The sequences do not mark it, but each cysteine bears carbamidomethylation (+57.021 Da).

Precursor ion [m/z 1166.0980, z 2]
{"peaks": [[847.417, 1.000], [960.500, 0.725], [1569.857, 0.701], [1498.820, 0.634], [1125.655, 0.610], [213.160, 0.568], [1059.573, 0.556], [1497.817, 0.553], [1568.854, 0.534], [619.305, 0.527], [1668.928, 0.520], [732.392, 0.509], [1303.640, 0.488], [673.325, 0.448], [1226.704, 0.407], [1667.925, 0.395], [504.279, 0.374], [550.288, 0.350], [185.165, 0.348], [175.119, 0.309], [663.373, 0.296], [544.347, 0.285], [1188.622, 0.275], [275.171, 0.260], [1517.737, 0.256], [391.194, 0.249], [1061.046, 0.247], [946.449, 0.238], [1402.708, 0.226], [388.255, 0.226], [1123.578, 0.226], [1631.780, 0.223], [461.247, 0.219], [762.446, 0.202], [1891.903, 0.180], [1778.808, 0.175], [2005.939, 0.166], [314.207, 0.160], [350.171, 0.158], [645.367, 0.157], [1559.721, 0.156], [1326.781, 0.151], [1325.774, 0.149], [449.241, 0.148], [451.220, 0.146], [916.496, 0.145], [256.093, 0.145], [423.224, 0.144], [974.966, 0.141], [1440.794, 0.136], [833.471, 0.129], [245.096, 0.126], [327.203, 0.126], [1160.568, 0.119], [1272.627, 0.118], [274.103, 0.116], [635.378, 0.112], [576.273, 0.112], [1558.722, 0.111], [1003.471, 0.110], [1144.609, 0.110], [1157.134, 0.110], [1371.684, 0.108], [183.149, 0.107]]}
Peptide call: IVLGGPYNDVDEVLN[+0.9840]LDLSER
Confidence: almost certain, 99%
Mods: deamidation on N15
Calculated monoisotopic mass: 2330.1642 Da
Matched intensity: 43%
Cleavages seen: 17 of 20
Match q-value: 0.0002
Neutral mass: 2330.181 Da
Interpreted peaks:
175.119 y1
185.165 a2
213.160 b2
327.203 int(VLGG)
391.194 y3
504.279 y4
619.305 y5
732.392 y6
847.417 y7
946.449 y16(2+)
960.500 y8
974.966 y17(2+)
1003.471 y18(2+)
1059.573 y9
1188.622 y10
1303.640 y11
1371.684 b13
1402.708 y12
1517.737 y13
1631.780 y14
1891.903 y16
2005.939 y18

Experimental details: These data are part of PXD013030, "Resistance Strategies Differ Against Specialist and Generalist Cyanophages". Experimental condition: organism: Synechococcus; treatment: cyanophage infection. Digestion protease: trypsin. The mass spectrometer used was Q Exactive, with HCD as the fragmentation method.